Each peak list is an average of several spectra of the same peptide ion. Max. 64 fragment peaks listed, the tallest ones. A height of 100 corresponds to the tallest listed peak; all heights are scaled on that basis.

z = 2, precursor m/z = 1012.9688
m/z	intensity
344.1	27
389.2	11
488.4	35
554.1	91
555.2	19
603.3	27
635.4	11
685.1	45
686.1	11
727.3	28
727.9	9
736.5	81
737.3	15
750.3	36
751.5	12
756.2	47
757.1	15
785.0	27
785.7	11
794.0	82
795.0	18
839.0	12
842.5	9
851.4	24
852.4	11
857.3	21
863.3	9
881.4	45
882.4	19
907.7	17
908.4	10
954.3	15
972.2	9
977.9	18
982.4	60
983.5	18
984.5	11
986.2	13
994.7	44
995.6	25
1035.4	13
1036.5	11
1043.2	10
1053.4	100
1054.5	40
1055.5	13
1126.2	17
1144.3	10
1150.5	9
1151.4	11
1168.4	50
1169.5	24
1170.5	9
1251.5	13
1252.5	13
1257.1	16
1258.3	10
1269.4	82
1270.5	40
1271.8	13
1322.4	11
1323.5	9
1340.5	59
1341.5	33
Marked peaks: 389.2 is y3, 488.4 is y4, 603.3 is y5, 750.3 is y6, 881.4 is y7, 982.4 is y8, 1053.4 is y9, 1168.4 is y10, 1269.4 is y11, 635.4 is y11 2+, 1340.5 is y12, 736.5 is y13 2+, 794.0 is y14 2+, 851.4 is y15 2+, 554.1 is b5, 685.1 is b6, 756.2 is b7, 857.3 is b8, 972.2 is b9, 1043.2 is b10, 1144.3 is b11, 863.3 is y7-H2O, 1035.4 is y9-H2O, 1151.4 is y10-NH3, 1251.5 is y11-H2O, 954.3 is b9-H2O, 555.2 is b5 13C, 686.1 is b6 13C, 757.1 is b7 13C, 882.4 is y7 13C, 983.5 is y8 13C, 1054.5 is y9 13C, 1169.5 is y10 13C, 1270.5 is y11 13C, 1341.5 is y12 13C
Candidates:
#1 Q[Gln->pyro-Glu]VIDDMATDATMFDVNKK - 99%
Modified residues: cyclisation to pyroglutamate on Q1 | Elemental formula: C86H137N21O31S2 | Calculated monoisotopic mass: 2023.9231 Da | Bond coverage: 13 of 17 | Protein match: Uncharacterized lipoprotein YdcL (ydcL, P64451) | Protein positions: 205-222

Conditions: Organism of origin: Escherichia coli. Fragmentation | CID. The fragment scans are low resolution (about ±0.5 m/z).